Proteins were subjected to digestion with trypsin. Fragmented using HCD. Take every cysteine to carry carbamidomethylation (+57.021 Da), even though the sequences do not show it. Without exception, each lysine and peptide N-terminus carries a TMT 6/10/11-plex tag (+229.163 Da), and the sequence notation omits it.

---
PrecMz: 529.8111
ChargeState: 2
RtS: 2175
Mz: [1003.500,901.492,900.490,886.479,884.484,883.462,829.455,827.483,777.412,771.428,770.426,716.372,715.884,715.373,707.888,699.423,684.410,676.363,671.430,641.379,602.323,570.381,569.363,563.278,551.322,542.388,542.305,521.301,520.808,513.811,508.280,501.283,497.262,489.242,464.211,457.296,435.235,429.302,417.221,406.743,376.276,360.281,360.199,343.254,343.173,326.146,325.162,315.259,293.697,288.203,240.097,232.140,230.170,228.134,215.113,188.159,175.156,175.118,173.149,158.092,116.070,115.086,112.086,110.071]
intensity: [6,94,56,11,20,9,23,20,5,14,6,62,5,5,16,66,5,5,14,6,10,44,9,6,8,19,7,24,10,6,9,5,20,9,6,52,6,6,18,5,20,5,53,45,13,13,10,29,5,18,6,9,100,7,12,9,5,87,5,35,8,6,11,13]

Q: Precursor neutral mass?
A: Take the m/z, subtract 1.00728, multiply what remains by 2, and you get 1057.608 Da.

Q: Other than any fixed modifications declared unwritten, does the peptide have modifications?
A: Negative.

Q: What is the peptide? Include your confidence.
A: LNLEQGR, 0.99

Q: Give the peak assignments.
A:
m/z 230.17: intact tag
m/z 175.12: y1
m/z 699.42: b4
m/z 716.37: y6
m/z 360.20: y3
m/z 457.30: b2
m/z 343.25: b1
m/z 570.38: b3
m/z 158.09: y1-NH3
m/z 315.26: a1
m/z 521.30: precursor-NH3(2+)
m/z 827.48: b5
m/z 542.39: a3
m/z 671.43: a4
m/z 343.17: y3-NH3
m/z 215.11: y2-NH3
m/z 112.09: imm R-NH3
m/z 520.81: precursor-H2O(2+)
m/z 602.32: y5
m/z 232.14: y2
m/z 489.24: y4
m/z 228.13: int NL
m/z 429.30: a2

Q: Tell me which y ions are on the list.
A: y1, y2, y3, y4, y5 and y6.

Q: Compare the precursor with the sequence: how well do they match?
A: Theory gives m/z 529.8114; the error is then -0.6 ppm.